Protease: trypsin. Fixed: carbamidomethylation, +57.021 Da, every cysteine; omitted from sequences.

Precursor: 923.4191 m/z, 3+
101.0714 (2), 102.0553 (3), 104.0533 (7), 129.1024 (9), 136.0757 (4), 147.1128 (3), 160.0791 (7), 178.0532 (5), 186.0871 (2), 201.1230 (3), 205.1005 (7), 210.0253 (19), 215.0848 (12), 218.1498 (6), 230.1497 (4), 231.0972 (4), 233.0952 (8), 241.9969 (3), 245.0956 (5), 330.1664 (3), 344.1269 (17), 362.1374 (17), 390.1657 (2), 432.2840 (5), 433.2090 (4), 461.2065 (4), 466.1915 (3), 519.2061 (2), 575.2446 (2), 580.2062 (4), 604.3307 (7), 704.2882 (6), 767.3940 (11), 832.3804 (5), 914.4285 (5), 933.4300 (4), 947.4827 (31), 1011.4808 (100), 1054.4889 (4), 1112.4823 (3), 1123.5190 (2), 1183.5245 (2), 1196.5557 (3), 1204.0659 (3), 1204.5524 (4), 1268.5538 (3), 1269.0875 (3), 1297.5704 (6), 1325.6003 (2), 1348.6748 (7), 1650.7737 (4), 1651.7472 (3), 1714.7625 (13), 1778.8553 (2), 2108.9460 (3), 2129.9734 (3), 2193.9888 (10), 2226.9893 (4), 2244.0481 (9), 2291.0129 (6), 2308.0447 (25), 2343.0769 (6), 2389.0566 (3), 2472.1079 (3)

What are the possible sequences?
MTEVNSYTKPYEEGQPM[+15.9949]YGDTIAK 0.99

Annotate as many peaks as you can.
101.0714: imm(Q), 102.0553: imm(E), 104.0533: imm(M), 129.1024: y1-H2O, 136.0757: imm(Y), 147.1128: y1, 186.0871: internal GQ, 201.1230: y2-NH3, 205.1005: a2, 215.0848: b2-H2O, 218.1498: y2, 230.1497: internal TK, 231.0972: internal TE, 233.0952: b2, 245.0956: internal PM[+15.9949], 330.1664: internal TEV, 344.1269: b3-H2O, 362.1374: b3, 390.1657: internal PYE, 432.2840: y4, 433.2090: a4, 461.2065: b4, 466.1915: internal NSYT, 519.2061: internal PYEE, 575.2446: b5, 580.2062: internal PM[+15.9949]YGD, 604.3307: y6, 704.2882: internal PYEEGQ, 767.3940: y7, 914.4285: y8, 947.4827: y9-CH4SO, 1011.4808: y9, 1054.4889: b9, 1196.5557: y11, 1204.0659: y21^2, 1297.5704: b11-NH3, 1325.6003: y12, 1650.7737: y15-CH4SO, 1714.7625: y15, 1778.8553: y16-CH4SO, 2193.9888: y19, 2244.0481: y20-CH4SO, 2291.0129: y20-NH3, 2308.0447: y20

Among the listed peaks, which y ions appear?
y1, y2, y4, y6, y7, y8, y9, y11, y12, y15, y19, y20 and y21.

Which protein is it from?
Oxidoreductase, zincbinding dehydrogenase superfamily protein (ACA1_315630, L8GYF9), residues 59 to 82.